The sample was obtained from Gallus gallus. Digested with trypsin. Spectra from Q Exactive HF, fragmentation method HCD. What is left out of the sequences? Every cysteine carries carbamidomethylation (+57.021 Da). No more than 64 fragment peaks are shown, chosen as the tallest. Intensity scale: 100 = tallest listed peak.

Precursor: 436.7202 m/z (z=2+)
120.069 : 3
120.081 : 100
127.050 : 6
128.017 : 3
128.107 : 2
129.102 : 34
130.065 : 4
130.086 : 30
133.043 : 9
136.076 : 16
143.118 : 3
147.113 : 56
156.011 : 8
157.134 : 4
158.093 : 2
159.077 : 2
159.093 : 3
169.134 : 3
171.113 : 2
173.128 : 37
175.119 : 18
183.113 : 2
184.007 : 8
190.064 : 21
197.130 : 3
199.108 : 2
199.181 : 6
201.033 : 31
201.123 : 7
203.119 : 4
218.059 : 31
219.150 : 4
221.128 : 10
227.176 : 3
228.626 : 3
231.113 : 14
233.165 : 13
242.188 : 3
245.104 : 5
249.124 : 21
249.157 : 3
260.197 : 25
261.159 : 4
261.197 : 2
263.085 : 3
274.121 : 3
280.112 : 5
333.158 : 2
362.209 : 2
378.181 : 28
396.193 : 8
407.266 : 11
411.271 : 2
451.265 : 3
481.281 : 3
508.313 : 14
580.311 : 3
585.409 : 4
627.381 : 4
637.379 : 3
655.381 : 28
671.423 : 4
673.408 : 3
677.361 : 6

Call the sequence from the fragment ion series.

Precursor m/z 436.7202, charge 2+, neutral mass 871.426 Da.

Starting from water plus a proton (19.018), the y series reads from the C-terminus:
y1 147.113: +128.095 = K
y2 260.197: +113.084 = L/I
y3 407.266: +147.069 = F
y4 508.313: +101.047 = T
y5 655.381: +147.068 = F
Last y ion to MH+: 217.05 = a gap that could be C(+57.02) + G

So far the sequence reads <217.05>FTFLK, with masses in place of the unread parts. L stands for leucine or isoleucine, which have the same mass.

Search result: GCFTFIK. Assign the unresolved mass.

217.05 = GC(cam) (calculated 217.052)
Calculated mass 871.426 Da; observed 871.426 Da.

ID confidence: confident, 99%
Annotated peaks:
- 147.11: y1
- 260.20: y2
- 407.27: y3
- 508.31: y4
- 655.38: y5
- 218.06: b2
- 129.10: y1-H2O
- 130.09: y1-NH3
- 242.19: y2-H2O
- 190.06: a2
- 221.13: int. FT-CO
- 231.11: int. FT-H2O
- 233.17: int. FI-CO
- 249.12: int. FT
- 261.16: int. FI
- 362.21: int. TFI
- 378.18: int. FTF-H2O
- 396.19: int. FTF
- 120.08: F immonium
- 133.04: C(cam) immonium